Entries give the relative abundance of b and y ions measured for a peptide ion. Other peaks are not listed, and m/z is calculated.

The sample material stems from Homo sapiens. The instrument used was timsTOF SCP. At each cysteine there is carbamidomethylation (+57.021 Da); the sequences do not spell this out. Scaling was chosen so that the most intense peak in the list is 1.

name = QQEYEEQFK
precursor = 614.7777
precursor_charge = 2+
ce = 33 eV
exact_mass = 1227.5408
Mass,Intensity,ion
257.124,0.445,b2
294.181,0.428,y2
386.167,0.725,b3
422.240,0.291,y3
551.282,1.000,y4
680.325,0.483,y5
807.316,0.132,b6
843.388,0.253,y6
972.431,0.621,y7
1100.490,0.121,y8

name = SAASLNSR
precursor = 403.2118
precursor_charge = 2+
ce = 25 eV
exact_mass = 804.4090
Mass,Intensity,ion
230.114,0.073,b3
262.151,0.061,y2
317.146,0.044,b4
376.194,0.130,y3
430.230,0.036,b5
489.278,0.284,y4
576.310,1.000,y5
631.305,0.030,b7
647.347,0.802,y6
718.384,0.093,y7

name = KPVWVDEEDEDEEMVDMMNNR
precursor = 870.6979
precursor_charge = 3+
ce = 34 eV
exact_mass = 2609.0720
Mass,Intensity,ion
289.162,0.302,y2
325.223,0.321,b3
333.147,0.466,y5++
403.205,0.275,y3
440.194,0.469,y7++
505.714,0.408,y8++
511.303,0.321,b4
534.245,0.550,y4
549.759,0.317,b9++
570.236,0.710,y9++
610.371,0.347,b5
665.286,0.225,y5
671.794,1.000,b11++
692.271,0.218,y11++
725.398,0.401,b6
736.315,0.351,b12++
780.313,0.450,y6
800.836,0.599,b13++
854.441,0.073,b7
866.356,0.309,b14++
879.381,0.214,y7
915.891,0.187,b15++
973.404,0.366,b16++
983.483,0.412,b8
1010.422,0.328,y8
1098.510,0.298,b9
1161.466,0.389,b19++

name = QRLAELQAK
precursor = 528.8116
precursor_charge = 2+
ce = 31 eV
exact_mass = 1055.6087
Mass,Intensity,ion
218.150,0.629,y2
285.167,0.454,b2
346.208,0.385,y3
459.293,1.000,y4
469.288,0.298,b4
588.335,0.454,y5
598.331,0.351,b5
659.372,0.390,y6
711.415,0.556,b6
772.456,0.263,y7
839.473,0.278,b7
910.510,0.259,b8

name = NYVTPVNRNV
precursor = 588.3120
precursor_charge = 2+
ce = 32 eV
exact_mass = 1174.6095
Mass,Intensity,ion
278.114,0.638,b2
377.182,1.000,b3
388.230,0.494,y3
478.230,0.471,b4
502.273,0.730,y4
698.394,0.500,y6
799.442,0.506,y7
898.510,0.299,y8

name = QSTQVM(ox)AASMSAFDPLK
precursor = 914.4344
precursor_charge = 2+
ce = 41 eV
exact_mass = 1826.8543
Mass,Intensity,ion
260.197,0.638,y2
317.146,0.352,b3
357.250,0.899,y3
445.204,0.357,b4
472.277,0.492,y4
544.273,1.000,b5
619.345,0.417,y5
690.382,0.211,y6
691.308,0.507,b6
762.345,0.392,b7
777.414,0.829,y7
908.455,0.286,y8
995.487,0.256,y9
1066.524,0.171,y10
1137.561,0.302,y11
1284.596,0.186,y12

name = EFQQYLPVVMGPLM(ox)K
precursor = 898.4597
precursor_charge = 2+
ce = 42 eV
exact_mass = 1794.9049
Mass,Intensity,ion
405.177,0.896,b3
504.285,1.000,y4
696.299,0.793,b5
809.383,0.540,b6
987.537,0.793,y9
1391.743,0.931,y12

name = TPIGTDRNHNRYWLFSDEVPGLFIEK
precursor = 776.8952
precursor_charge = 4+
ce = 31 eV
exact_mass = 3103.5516
Mass,Intensity,ion
402.237,1.000,y7++
536.308,0.509,y4
803.466,0.922,y7
862.934,0.086,b14++
936.469,0.733,b15++
979.985,0.681,b16++
1102.019,0.750,b18++
1151.554,0.569,b19++